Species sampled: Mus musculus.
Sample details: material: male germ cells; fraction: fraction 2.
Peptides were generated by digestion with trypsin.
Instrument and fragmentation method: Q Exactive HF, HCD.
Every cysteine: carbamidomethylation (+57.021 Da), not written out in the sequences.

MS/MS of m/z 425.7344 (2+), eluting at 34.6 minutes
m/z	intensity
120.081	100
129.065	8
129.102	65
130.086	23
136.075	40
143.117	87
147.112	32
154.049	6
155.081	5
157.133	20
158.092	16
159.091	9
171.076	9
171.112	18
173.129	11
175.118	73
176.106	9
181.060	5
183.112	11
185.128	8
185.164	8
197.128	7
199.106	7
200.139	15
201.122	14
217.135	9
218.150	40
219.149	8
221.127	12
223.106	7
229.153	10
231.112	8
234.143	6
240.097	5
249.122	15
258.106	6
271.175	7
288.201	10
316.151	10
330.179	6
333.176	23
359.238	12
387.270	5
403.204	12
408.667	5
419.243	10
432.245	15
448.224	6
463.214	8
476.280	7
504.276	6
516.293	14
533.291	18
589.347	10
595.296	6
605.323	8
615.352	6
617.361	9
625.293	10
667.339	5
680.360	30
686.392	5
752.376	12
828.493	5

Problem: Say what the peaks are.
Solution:
immonium F	120.081
y1-H2O	129.102
y1-NH3	130.086
a2	143.117
y1	147.112
b2	171.112
y2-H2O	200.139
y2-NH3	201.122
y2	218.150
int. FT-CO	221.127
int. FT-H2O	231.112
int. FT	249.122
y3-NH3	316.151
y3	333.176
y4	432.245
int. FTVD	463.214
y5	533.291
y6	680.360

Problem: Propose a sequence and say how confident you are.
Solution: AVFTVDAK 99%